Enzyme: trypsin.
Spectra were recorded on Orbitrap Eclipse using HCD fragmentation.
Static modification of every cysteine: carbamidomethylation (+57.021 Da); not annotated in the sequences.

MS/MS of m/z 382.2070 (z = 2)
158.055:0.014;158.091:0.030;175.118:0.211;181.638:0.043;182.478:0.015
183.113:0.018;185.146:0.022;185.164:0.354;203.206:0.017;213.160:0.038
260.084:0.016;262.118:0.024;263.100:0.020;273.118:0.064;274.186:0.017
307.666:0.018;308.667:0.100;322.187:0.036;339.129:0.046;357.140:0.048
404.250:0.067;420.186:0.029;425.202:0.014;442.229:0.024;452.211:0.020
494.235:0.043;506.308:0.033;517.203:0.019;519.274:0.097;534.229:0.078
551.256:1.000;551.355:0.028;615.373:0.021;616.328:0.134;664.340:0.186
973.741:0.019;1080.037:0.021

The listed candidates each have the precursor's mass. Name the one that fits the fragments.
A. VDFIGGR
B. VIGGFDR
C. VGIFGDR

B

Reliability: firm
Annotation:
551.256,y5
185.164,a2
175.118,y1
664.340,y6
534.229,y5-NH3
273.118,y2-NH3
494.235,y4
213.160,b2
158.091,y1-NH3
420.186,y3-NH3
262.118,internal-GGF
263.100,internal-FD